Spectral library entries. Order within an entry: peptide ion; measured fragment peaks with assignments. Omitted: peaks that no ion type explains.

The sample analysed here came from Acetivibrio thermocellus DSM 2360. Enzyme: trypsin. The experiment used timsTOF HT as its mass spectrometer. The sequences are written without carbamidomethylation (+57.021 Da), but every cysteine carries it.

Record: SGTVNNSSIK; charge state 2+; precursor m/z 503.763
327.169 227 b4-H2O
347.230 48 y3
422.730 101 y8-H2O^2
434.258 130 y4
441.210 57 b5-H2O
451.239 48 y9-H2O^2
459.223 51 b5
494.759 124 p-H2O^2
548.302 276 y5
645.322 77 y6-NH3
662.347 999 y6
744.390 40 y7-NH3
761.414 298 y7
862.461 98 y8
919.480 76 y9
ID confidence: confident, 99%

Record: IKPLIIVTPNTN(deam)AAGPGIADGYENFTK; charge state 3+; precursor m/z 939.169
339.236 186 b3
452.323 334 b4
511.248 153 internal-PGIADG
638.310 352 y5
653.393 163 b12^2
656.317 999 y12^2
678.490 211 b6
684.828 917 y13^2
688.902 255 b13^2
720.341 350 y14^2
720.839 380 y14^2 13C
752.939 650 b15^2
777.555 410 b7
858.397 384 y7
878.596 269 b8
886.519 252 b18^2
913.016 122 b19-H2O^2
922.035 355 b19^2
933.172 220 p-H2O^3
933.498 526 p-NH3^3
969.437 512 y19^2
973.425 539 y8
1019.982 143 y20^2
1044.461 441 y9
1069.503 138 y21^2
1157.548 169 y10
1190.746 197 b11
1311.610 244 y12
ID confidence: probable, 85%
Alternatives: IKPLIIVTPN(deam)TNAAGPGIADGYENFTK (unlikely, 10%)

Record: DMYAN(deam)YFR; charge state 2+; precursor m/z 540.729
219.083 79 a2
247.077 89 b2
305.161 69 y2-NH3
322.189 15 y2
366.152 22 internal-MYA
392.128 16 b3-H2O
410.141 62 b3
468.222 21 y3-NH3
485.252 470 y3
583.250 89 y4-NH3
600.277 673 y4
654.283 42 y5-NH3
671.314 999 y5
817.353 19 y6-NH3
834.377 694 y6
ID confidence: confident, 99%

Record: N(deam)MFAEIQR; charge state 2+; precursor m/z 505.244
219.079 116 a2
247.074 97 b2
303.179 47 y2
348.151 48 internal-FAE
382.206 109 y6^2
394.139 60 b3
416.260 281 y3
496.240 33 p-H2O^2
527.295 60 y4-H2O
545.304 347 y4
598.331 34 y5-H2O
616.338 956 y5
745.391 39 y6-H2O
763.406 999 y6
ID confidence: confident, 99%

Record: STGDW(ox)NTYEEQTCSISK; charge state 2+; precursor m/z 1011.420
234.146 260 y2
361.131 401 b4
434.260 358 y4
563.214 210 b5
594.287 145 y5
677.255 371 b6
760.281 155 b7-H2O
822.360 999 y13-H2O^2
923.350 324 b8-H2O
941.361 147 b8
952.445 268 y8
1002.417 614 p-H2O^2
1053.397 163 b9-NH3
1081.466 191 y9
1181.449 320 b10-H2O
1244.534 178 y10
ID confidence: probable, 90%